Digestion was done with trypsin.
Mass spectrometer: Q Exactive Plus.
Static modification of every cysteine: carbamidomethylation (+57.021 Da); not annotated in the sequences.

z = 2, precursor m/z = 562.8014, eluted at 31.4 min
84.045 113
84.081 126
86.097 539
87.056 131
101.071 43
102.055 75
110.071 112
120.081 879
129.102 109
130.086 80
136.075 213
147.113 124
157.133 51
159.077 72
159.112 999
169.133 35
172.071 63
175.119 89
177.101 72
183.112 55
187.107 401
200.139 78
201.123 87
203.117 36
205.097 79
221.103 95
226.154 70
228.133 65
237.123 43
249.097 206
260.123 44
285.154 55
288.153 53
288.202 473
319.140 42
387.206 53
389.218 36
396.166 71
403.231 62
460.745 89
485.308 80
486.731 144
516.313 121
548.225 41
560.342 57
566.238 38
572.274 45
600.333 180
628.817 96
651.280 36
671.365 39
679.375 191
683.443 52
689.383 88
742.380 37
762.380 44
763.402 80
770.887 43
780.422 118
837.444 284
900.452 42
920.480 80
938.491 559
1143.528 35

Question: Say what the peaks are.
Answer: 175.119: y1+ | 288.202: y2+ | 403.231: y3+ | 516.313: y4+ | 679.375: y5+ | 780.422: y6+ | 837.444: y7+ | 938.491: y8+ | 187.107: b2+ | 288.153: b3+ | 763.402: y6-NH3+ | 920.480: y8-H2O+ | 460.745: y8-H2O++ | 159.112: a2+ | 159.077: int TG | 183.112: int VT-H2O | 201.123: int VT | 260.123: int TGT | 86.097: Imm-L/I | 136.075: Imm-Y

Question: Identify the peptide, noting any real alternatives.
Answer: SVTGTYLDLR
Match probability: 99%